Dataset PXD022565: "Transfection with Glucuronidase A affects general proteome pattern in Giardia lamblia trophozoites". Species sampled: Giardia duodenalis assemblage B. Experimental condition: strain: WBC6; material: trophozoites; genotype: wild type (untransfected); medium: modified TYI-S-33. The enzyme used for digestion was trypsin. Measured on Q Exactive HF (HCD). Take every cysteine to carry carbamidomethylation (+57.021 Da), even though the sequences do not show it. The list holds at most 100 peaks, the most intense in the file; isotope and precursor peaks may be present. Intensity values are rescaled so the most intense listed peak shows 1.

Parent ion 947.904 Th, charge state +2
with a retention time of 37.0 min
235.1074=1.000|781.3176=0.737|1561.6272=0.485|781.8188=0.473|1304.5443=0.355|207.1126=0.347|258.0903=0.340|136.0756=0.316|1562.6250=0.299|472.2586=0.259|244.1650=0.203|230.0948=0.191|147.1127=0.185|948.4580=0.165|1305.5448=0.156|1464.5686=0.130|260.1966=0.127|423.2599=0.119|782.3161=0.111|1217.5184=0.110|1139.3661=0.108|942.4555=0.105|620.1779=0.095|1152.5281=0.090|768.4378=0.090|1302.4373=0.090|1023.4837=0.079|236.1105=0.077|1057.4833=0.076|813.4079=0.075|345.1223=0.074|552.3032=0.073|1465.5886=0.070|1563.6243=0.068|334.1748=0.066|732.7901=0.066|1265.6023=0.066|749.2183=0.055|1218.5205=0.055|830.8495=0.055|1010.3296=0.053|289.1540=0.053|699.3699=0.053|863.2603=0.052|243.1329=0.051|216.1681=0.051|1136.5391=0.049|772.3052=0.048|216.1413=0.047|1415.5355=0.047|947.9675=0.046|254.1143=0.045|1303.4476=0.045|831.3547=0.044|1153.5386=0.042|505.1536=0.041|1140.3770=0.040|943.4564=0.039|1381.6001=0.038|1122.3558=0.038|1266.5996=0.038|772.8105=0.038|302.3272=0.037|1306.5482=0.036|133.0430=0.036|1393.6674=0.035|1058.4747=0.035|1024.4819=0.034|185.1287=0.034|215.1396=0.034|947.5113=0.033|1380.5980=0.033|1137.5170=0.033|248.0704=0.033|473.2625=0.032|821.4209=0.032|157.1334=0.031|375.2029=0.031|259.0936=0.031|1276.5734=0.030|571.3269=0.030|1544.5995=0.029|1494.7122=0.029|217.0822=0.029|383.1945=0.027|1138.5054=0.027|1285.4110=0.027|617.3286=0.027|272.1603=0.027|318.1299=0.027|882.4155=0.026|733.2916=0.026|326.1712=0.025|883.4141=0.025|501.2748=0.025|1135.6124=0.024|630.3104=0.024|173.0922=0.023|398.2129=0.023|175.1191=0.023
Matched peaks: y1 = 147.1127; y2 = 260.1966; y3 = 423.2599; y4 = 552.3032; y5 = 699.3699; y6 = 813.4079; y7 = 942.4555; y8 = 1057.4833; y9 = 1217.5184; y10 = 1304.5443; y11 = 1464.5686; y11^2 = 732.7901; y12 = 1561.6272; y12^2 = 781.3176; y13^2 = 830.8495; b2 = 235.1074; b3 = 334.1748; y12-NH3 = 1544.5995; y12-H2O^2 = 772.3052; a2 = 207.1126; int. PC-CO = 230.0948; int. CS = 248.0704; int. PC = 258.0903; int. PCS = 345.1223; int. PCSC = 505.1536; int. PCSCD = 620.1779; int. PCSCDE = 749.2183; immonium C(cam) = 133.0430; immonium Y = 136.0756; b2 M+1 = 236.1105; int. PC M+1 = 259.0936; y11^2 M+1 = 733.2916; y12-H2O^2 M+1 = 772.8105; y12^2 M+1 = 781.8188; y12^2 M+2 = 782.3161; y13^2 M+1 = 831.3547; y7 M+1 = 943.4564; y9 M+1 = 1218.5205; y10 M+1 = 1305.5448; y10 M+2 = 1306.5482; y12 M+1 = 1562.6250; y12 M+2 = 1563.6243
Sequences that fit:
* YAVPCSCDENFEYIK - firm, 99%
Molecular formula: C83H119N19O28S2
Calculated monoisotopic mass: 1893.7913 Da
Bond coverage: 13 of 14
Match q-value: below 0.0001
Residues the ladder does not order: Y1-A2